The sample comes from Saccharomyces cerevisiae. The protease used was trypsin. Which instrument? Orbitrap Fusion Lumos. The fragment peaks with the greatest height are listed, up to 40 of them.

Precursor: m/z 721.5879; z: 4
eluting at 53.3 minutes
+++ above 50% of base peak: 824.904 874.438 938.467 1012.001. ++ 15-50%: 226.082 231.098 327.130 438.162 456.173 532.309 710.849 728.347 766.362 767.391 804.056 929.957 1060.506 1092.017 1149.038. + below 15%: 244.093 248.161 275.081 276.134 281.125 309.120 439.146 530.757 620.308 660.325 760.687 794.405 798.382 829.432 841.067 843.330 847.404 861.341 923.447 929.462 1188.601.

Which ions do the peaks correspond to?
ion	m/z
y2 +TK	248.161
y5 +GQV	532.309
y7 +FD	794.405
y8 +E	923.447
y9 +H	1060.506
y9^2	530.757
y10 +K	1188.601
y11^2 +M	660.325
y12^2 +T	710.849
y13^2 +L	767.391
y14^2 +D	824.904
y15^2 +V	874.438
y16^2 +Q	938.467
y17^2 +F	1012.001
y18^2 +C[Carbamidomethyl]	1092.017
y18^3	728.347
y19^2 +N	1149.038
y19^3	766.362
y20^3 +L	804.056
b2 +EN	244.093
b7	861.341
y16-18^2	929.462
y16-17^2	929.957
b2-18	226.082
b3-18	327.130
b4-18	456.173
b7-18	843.330
TE internal	231.098
NC[Carbamidomethyl] internal	275.081
FQ internal	276.134

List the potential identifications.
ENTELNC[Carbamidomethyl]FQVDLTMKHEFDGQVTK
Est. probability: 0.99